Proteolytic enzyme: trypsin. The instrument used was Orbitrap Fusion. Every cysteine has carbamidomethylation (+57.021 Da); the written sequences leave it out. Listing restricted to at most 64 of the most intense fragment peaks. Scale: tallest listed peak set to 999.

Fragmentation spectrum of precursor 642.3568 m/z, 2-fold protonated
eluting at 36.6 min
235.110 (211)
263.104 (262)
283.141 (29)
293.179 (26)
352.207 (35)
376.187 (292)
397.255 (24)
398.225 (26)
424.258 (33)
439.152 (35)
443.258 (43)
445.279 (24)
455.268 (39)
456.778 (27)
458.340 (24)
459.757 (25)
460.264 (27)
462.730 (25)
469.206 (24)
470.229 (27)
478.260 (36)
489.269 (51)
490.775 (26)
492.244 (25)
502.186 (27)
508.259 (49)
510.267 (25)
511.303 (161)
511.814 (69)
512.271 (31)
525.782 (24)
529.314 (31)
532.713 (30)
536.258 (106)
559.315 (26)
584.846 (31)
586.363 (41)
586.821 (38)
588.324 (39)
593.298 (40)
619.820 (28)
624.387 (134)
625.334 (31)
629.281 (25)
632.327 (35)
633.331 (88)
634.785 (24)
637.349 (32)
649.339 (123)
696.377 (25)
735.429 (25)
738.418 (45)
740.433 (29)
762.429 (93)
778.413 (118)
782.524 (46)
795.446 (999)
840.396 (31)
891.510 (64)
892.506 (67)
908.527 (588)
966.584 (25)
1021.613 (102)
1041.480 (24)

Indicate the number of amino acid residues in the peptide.
Its length is 11 residues.

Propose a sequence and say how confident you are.
DFLLGNLNHIK
Match confidence: very high, 99%

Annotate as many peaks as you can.
235.110 a2; 263.104 b2; 376.187 b3; 397.255 y3; 398.225 y7 2+; 489.269 b4; 511.303 y4; 584.846 y10 2+; 624.387 y5; 738.418 y6; 778.413 y7-NH3; 795.446 y7; 891.510 y8-NH3; 892.506 y8-NH3 M+1; 908.527 y8; 1021.613 y9